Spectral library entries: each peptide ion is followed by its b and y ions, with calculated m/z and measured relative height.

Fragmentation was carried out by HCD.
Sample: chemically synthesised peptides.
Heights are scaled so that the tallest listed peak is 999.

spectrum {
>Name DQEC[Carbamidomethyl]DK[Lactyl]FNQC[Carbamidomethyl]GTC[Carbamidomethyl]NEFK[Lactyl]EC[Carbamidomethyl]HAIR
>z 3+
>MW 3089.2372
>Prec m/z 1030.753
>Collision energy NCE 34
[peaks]
peak 175.119 999 y1; peak 244.093 868 b2; peak 288.203 363 y2; peak 359.240 422 y3
peak 496.299 321 y4
}

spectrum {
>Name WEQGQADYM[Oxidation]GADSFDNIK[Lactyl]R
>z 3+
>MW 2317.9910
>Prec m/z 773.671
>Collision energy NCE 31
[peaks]
peak 175.119 999 y1; peak 316.129 504 b2; peak 375.235 439 y2; peak 432.732 31 y6++
peak 444.188 148 b3; peak 488.319 321 y3; peak 501.209 324 b4; peak 602.362 630 y4
peak 629.268 264 b5; peak 671.309 40 y11++; peak 700.305 252 b6; peak 717.389 811 y5
peak 752.840 54 y12++; peak 810.354 12 y13++; peak 815.332 437 b7; peak 864.457 423 y6
peak 938.413 44 y16++; peak 951.489 537 y7; peak 978.395 237 b8; peak 1066.516 776 y8
peak 1137.553 145 y9; peak 1194.575 536 y10; peak 1253.489 46 b11; peak 1341.610 85 y11
peak 1368.516 13 b12; peak 1504.674 17 y12
}

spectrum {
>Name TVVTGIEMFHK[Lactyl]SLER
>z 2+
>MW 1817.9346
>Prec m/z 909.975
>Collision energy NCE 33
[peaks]
peak 175.119 275 y1; peak 201.123 999 b2; peak 300.192 250 b3; peak 304.162 37 y2
peak 401.239 59 b4; peak 417.246 43 y3; peak 458.261 81 b5; peak 494.764 31 y7++
peak 504.278 217 y4; peak 560.284 62 y8++; peak 571.345 30 b6; peak 624.806 104 y9++
peak 681.348 74 y10++; peak 700.388 37 b7; peak 704.394 255 y5; peak 709.858 184 y11++
peak 760.382 401 y12++; peak 809.917 336 y13++; peak 831.428 24 b8; peak 841.453 460 y6
peak 859.451 41 y14++; peak 988.521 437 y7; peak 1115.555 82 b10; peak 1119.562 520 y8
peak 1248.604 962 y9; peak 1315.672 31 b11; peak 1361.688 215 y10; peak 1402.703 18 b12
peak 1418.710 676 y11; peak 1519.757 831 y12; peak 1618.826 312 y13; peak 1644.830 23 b14
}

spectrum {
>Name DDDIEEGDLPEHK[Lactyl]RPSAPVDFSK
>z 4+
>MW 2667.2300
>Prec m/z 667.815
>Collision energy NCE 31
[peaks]
peak 147.113 167 y1; peak 231.061 607 b2; peak 234.145 125 y2; peak 346.088 999 b3
peak 346.684 7 y6++; peak 381.213 246 y3; peak 459.172 65 b4; peak 480.925 12 y12+++
peak 496.240 49 y4; peak 552.296 49 y10++; peak 556.290 235 y14+++; peak 588.215 18 b5
peak 593.984 111 y15+++; peak 632.327 16 y16+++; peak 651.334 275 y17+++; peak 652.354 58 y11++
peak 692.361 69 y6; peak 694.348 185 y18+++; peak 717.257 16 b6; peak 720.883 131 y12++
peak 737.362 221 y19+++; peak 774.279 1 b7; peak 775.057 8 y20+++; peak 785.405 76 y13++
peak 813.399 73 y21+++; peak 833.931 898 y14++; peak 850.430 10 y8; peak 861.384 7 b14++
peak 889.306 5 b8; peak 890.473 179 y15++; peak 947.483 50 y9; peak 947.987 64 y16++
peak 976.497 289 y17++; peak 1041.019 145 y18++; peak 1105.540 53 y19++; peak 1303.700 5 y11
peak 1440.759 5 y12
}

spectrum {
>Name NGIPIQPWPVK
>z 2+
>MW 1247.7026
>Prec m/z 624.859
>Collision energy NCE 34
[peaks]
peak 147.113 193 y1; peak 172.072 69 b2; peak 246.181 32 y2; peak 285.156 11 b3
peak 343.234 612 y3; peak 482.784 320 y8++; peak 529.313 86 y4; peak 626.366 791 y5
peak 754.425 162 y6; peak 867.509 206 y7; peak 964.561 999 y8; peak 1003.536 20 b9
}

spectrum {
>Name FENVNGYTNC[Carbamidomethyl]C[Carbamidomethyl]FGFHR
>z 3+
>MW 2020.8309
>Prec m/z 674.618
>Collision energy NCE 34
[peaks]
peak 175.119 999 y1; peak 277.118 993 b2; peak 312.178 532 y2; peak 391.161 633 b3
peak 412.187 37 y6++; peak 459.246 225 y3; peak 490.230 72 b4; peak 492.202 95 y7++
peak 516.268 814 y4; peak 549.224 163 y8++; peak 599.748 173 y9++; peak 663.336 684 y5
peak 681.279 69 y10++; peak 709.790 117 y11++; peak 766.812 128 y12++; peak 823.367 655 y6
peak 824.357 326 b7; peak 873.367 50 y14++; peak 983.397 614 y7; peak 1097.440 686 y8
peak 1198.488 950 y9; peak 1199.479 554 b10; peak 1361.551 101 y10; peak 1418.573 268 y11
peak 1532.616 223 y12
}

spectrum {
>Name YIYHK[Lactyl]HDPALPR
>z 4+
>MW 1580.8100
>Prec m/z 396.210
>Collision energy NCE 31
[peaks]
peak 136.589 37 y2++; peak 175.119 999 y1; peak 193.132 5 y3++; peak 228.650 15 y4++
peak 272.172 997 y2; peak 277.176 346 y5++; peak 289.142 59 b4++; peak 334.690 15 y6++
peak 343.831 63 b7+++; peak 376.182 102 b8+++; peak 385.256 337 y3; peak 435.895 16 y10+++
peak 440.218 35 b3; peak 456.293 73 y4; peak 457.730 33 b6++; peak 473.589 51 y11+++
peak 515.243 513 b7++; peak 553.346 186 y5; peak 563.769 235 b8++; peak 571.807 60 y9++
peak 599.288 223 b9++; peak 653.339 31 y10++; peak 655.830 10 b10++; peak 668.373 8 y6
peak 704.356 40 b11++; peak 777.393 16 b5; peak 805.432 4 y7; peak 1005.548 5 y8
peak 1029.479 61 b7; peak 1197.569 8 b9
}